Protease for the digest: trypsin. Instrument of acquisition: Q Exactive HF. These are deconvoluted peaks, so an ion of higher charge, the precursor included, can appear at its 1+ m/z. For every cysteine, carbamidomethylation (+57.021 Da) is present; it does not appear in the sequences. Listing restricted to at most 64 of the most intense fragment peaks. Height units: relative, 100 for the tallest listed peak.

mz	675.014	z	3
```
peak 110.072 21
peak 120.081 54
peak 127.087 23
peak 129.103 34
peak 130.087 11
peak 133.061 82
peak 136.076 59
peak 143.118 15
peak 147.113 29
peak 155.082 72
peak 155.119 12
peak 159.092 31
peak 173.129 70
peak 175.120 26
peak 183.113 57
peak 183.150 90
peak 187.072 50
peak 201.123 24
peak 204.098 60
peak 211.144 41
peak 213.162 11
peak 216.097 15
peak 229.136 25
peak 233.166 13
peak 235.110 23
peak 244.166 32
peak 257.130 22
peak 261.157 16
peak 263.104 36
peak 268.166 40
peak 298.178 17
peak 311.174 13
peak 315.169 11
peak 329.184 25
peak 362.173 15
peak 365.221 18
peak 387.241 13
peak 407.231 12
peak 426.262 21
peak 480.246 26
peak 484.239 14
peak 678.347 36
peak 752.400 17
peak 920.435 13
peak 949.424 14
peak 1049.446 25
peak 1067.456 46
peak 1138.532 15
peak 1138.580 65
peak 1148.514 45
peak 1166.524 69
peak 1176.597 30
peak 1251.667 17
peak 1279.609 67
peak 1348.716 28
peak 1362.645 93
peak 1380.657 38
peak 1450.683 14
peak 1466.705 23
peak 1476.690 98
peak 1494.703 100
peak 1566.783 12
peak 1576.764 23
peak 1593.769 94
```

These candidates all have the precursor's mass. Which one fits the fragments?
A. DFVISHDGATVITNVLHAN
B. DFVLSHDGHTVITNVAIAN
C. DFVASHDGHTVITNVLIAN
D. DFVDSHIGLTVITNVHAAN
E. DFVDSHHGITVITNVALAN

Option: C; peptide: DFVASHDGHTVITNVLIAN. Looking at matched b and y ions, we get 4 for A, 4 for B, 11 for C, 4 for D and 4 for E.

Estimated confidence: 0.99
Peak identities: y1 = 133.061 | y2 = 204.098 | y14^2 = 752.400 | b2 = 263.104 | b3 = 362.173 | b10 = 1067.456 | b11 = 1166.524 | b12 = 1279.609 | b13 = 1380.657 | b14 = 1494.703 | b15 = 1593.769 | y2-17 = 187.072 | y13-18 = 1348.716 | b10-18 = 1049.446 | b11-18 = 1148.514 | b13-18 = 1362.645 | b14-18 = 1476.690 | a2 = 235.110 | a11 = 1138.532 | a14 = 1466.705 | int. TV-28 = 173.129 | int. TV-18 = 183.113 | int. TV = 201.123 | int. VI = 213.162 | int. TN = 216.097 | int. ITN-18 = 311.174 | int. TNV = 315.169 | int. ITN = 329.184 | imm H = 110.072 | imm F = 120.081